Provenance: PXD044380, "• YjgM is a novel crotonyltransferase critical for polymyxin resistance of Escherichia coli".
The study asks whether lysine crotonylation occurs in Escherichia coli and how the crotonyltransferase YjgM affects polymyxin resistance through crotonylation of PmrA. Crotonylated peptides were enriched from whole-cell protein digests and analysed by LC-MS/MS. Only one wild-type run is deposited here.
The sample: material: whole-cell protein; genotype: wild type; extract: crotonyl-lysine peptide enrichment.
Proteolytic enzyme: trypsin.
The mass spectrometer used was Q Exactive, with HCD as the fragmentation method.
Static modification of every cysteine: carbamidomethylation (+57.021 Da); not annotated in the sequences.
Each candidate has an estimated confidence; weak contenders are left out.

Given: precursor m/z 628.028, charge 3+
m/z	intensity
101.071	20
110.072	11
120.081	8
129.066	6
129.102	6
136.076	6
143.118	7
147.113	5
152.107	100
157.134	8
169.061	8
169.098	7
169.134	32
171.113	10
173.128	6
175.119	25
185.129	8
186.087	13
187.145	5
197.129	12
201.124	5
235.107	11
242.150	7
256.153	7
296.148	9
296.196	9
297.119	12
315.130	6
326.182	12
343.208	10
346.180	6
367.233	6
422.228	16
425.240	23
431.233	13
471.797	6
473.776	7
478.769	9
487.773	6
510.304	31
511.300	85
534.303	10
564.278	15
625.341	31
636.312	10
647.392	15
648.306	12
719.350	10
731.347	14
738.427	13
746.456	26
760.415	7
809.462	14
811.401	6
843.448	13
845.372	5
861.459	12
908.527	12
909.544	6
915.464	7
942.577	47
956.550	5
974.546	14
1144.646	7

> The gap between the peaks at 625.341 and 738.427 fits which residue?
The spacing comes out at 113.086. That corresponds to leucine or isoleucine (L/I), residue mass 113.084.

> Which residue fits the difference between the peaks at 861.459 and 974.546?
The separation is 113.087, consistent with leucine or isoleucine (L/I) at residue mass 113.084.

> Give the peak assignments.
175.119 → y1 +R
343.208 → y3 +PA
511.300 → y5 +PA
256.153 → y5++
625.341 → y6 +N
738.427 → y7 +L
809.462 → y8 +A
908.527 → y9 +V
185.129 → b2 +IA
760.415 → b6
861.459 → b7 +T
431.233 → b7++
974.546 → b8 +I
487.773 → b8++
1144.646 → b10 +VA
326.182 → y3-NH3
843.448 → b7-H2O
422.228 → b7-H2O++
478.769 → b8-H2O++
157.134 → a2
101.071 → Q immonium
110.072 → H immonium

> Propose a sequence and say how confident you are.
IAHQNK(cr)TIVALNPAPAR
Assignment confidence: secure, 99%